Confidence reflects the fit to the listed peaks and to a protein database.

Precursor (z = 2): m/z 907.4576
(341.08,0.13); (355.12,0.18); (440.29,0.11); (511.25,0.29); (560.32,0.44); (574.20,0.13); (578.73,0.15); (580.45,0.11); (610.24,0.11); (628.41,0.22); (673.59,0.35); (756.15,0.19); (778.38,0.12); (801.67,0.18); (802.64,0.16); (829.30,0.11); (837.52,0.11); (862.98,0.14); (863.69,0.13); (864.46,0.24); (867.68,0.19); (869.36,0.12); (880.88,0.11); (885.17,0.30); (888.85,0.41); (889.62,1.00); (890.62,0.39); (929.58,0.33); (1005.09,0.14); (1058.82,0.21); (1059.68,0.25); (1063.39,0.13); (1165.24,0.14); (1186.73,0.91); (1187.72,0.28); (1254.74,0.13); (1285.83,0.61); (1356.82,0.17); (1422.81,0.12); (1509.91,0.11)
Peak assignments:
440.29: b(4)-18
511.25: b(5)-18
560.32: y(5)
610.24: b(6)-18
628.41: b(6)
673.59: y(6)
801.67: y(7)
929.58: y(8)
1058.82: y(9)
1186.73: y(10)
1187.72: y(10) iso1
1254.74: b(11)
1285.83: y(11)
1356.82: y(12)
1422.81: b(13)-17
1509.91: b(14)-17
Possible identities:
#1 EQEAAVQEQQLNASIR - 99%
Modifications: none | Theoretical neutral mass: 1812.8966 Da | Mass error: +2.2 ppm | Protein match: Flotillin (SAMN02745229_00320, A0A1M5QHN4) | Residues: 291-306 | Neutral mass: 1812.901 Da | Order not shown by the fragments: E1-A4, N12-R16

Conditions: The digesting enzyme was trypsin. Method used for fragmentation: CID. Fragment masses are of low resolution, good to about 0.5 m/z.